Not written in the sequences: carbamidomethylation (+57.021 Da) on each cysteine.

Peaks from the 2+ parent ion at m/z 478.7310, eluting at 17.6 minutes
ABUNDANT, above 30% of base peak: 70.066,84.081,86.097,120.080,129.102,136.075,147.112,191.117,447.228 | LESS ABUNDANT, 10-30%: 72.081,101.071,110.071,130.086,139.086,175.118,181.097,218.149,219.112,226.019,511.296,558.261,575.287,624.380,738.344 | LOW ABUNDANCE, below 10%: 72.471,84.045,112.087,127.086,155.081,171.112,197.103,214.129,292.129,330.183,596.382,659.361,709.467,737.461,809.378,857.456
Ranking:
1. FAYQSQGR (confident, 99%)
Modifications: none; Theoretical neutral mass: 955.4512 Da; Share of listed intensity explained: 44%; Cleavages seen: 5 of 7; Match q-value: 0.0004; Protein: Ferrochelatase (hemH, A0A0K2GAC0); Order not fixed by the main ion series: S5-G7
Peak identities: 84.045 = imm Q-NH3 | 101.071 = imm Q | 112.087 = imm R-NH3 | 120.080 = imm F | 136.075 = imm Y | 175.118 = y1+ | 191.117 = a2+ | 214.129 = y2-H2O+ | 219.112 = b2+ | 447.228 = y4+ | 558.261 = y5-NH3+ | 575.287 = y5+ | 738.344 = y6+ | 809.378 = y7+

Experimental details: Organism: Nitrospira moscoviensis. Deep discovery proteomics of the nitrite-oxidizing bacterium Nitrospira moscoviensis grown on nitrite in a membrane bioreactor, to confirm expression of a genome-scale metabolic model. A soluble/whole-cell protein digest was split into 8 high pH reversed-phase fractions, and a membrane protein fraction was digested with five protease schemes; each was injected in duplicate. Sample details: run type: fraction series; strain: M-1; genome: NZ_CP011801.1; material: cells; medium: NOB mineral salts medium with nitrite; setting: membrane bioreactor, steady state; extract: soluble protein fraction, high pH reversed-phase fractionated; fraction: high pH fraction 3. The protease here was trypsin. Instrument: Q Exactive.